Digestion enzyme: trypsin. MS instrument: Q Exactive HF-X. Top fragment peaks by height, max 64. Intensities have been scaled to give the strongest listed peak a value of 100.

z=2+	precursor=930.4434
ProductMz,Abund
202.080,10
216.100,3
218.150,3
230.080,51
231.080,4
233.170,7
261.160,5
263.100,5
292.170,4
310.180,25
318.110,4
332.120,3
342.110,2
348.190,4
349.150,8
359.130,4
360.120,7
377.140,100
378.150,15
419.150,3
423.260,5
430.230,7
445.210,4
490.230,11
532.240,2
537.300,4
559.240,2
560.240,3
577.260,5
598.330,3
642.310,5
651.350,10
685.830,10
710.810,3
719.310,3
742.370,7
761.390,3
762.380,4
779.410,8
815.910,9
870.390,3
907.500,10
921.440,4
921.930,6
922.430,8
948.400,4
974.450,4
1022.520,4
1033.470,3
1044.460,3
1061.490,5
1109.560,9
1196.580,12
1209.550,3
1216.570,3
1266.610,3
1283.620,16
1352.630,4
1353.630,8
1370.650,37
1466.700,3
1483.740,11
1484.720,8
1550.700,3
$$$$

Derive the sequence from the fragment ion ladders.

Since the precursor at m/z 930.4434 has charge 2+, its neutral mass is 1858.872 Da.

y ions in order from the C-terminus, measured from water plus a proton (19.018):
y2 310.180: +291.162 = a mass that would fit K + Y
y3 423.260: +113.080 = L/I
y4 537.300: +114.040 = N
y5 651.350: +114.050 = N
y6 779.410: +128.060 = Q
y7 907.500: +128.090 = K
y8 1022.520: +115.020 = D
y9 1109.560: +87.040 = S
y10 1196.580: +87.020 = S
y11 1283.620: +87.040 = S
y12 1370.650: +87.030 = S
y13 1483.740: +113.090 = L/I
Subtract the last y ion from the whole peptide (MH+): 376.14 = an unassigned stretch

b-ion series, N-terminus onward, starting at 1.007 (a proton):
b2 230.080: +229.073 = a mass that would fit D + N
b3 377.140: +147.060 = F
b4 490.230: +113.090 = L/I
b5 577.260: +87.030 = S
b? 1209.550: +632.290 = an unassigned stretch
b? 1550.700: +341.150 = an unassigned stretch
MH+ less water exceeds the last b ion by 291.17, corresponding to a mass that would fit K + Y

Partial sequence: {229.073}FLSSSSDKQNNL{291.162}. I and L are not distinguished.

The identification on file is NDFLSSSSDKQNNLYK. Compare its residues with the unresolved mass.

229.073 = ND (calculated 229.070)
291.162 = YK (calculated 291.158)
Total: 1858.870 Da calculated, 1858.872 Da from the precursor.

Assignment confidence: high, 99%
Ions assigned:
202.080 → a2
230.080 → b2
261.160 → int(FL)
263.100 → int(DF)
310.180 → y2
348.190 → int(FLS)
349.150 → a3
359.130 → b3-H2O
360.120 → b3-NH3
377.140 → b3
423.260 → y3
490.230 → b4
532.240 → b10-H2O++
537.300 → y4
559.240 → b5-H2O
560.240 → b5-NH3
577.260 → b5
642.310 → y11++
651.350 → y5
685.830 → y12++
710.810 → b13-NH3++
719.310 → b13++
742.370 → y13++
762.380 → y6-NH3
779.410 → y6
815.910 → y14++
907.500 → y7
921.440 → precursor-H2O++
921.930 → precursor-NH3++
922.430 → precursor-NH3++ isotope
1022.520 → y8
1109.560 → y9
1196.580 → y10
1209.550 → b11
1266.610 → y11-NH3
1283.620 → y11
1352.630 → y12-H2O
1353.630 → y12-NH3
1370.650 → y12
1466.700 → y13-NH3
1483.740 → y13
1550.700 → b14